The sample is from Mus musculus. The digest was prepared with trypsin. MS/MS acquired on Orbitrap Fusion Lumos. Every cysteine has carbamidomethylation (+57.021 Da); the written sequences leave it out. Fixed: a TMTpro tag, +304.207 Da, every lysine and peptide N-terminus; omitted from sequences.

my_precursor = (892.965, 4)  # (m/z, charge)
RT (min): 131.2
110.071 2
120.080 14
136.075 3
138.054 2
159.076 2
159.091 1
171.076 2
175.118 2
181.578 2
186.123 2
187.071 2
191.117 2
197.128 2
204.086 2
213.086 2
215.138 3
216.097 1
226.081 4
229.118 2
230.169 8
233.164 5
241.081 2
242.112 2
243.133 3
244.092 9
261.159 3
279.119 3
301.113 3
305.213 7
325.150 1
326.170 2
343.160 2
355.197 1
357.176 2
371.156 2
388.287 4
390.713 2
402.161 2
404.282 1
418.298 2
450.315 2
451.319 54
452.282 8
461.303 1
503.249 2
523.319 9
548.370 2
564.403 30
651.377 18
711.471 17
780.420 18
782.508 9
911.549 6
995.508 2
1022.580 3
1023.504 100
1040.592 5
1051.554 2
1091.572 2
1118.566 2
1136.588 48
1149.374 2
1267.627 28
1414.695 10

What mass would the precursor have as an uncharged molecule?
That works out to 3567.831 Da: (m/z − 1.00728) × 4.

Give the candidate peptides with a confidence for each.
FAQENELMFLETSALTGENVEEAFLK
Chance of being right: 0.99

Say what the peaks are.
1023.504 b6+, 451.319 y1+, 1136.588 b7+, 564.403 y2+, 1267.627 b8+, 780.420 b4+, 651.377 b3+, 711.471 y3+, 120.080 immonium F, 1414.695 b9+, 523.319 b2+, 244.092 internal-EN, 782.508 y4+, 452.282 b1+, 305.213 tag ion, 911.549 y5+, 1040.592 y6+, 233.164 internal-FL-CO, 226.081 internal-EN-H2O, 215.138 internal-LT, 261.159 internal-FL, 301.113 internal-GEN, 1022.580 y6-H2O+, 243.133 internal-EL, 357.176 internal-NEL, 402.161 internal-TGEN, 229.118 internal-VE, 187.071 internal-GE, 343.160 internal-ENV, 159.076 internal-SA, 995.508 a6+, 197.128 internal-LT-H2O, 325.150 internal-ENV-H2O, 216.097 internal-EN-CO

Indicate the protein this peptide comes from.
Ras-related protein Rab-4B (Rab4b, Q91ZR1), residues 139 to 164.

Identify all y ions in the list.
y1, y2, y3, y4, y5 and y6.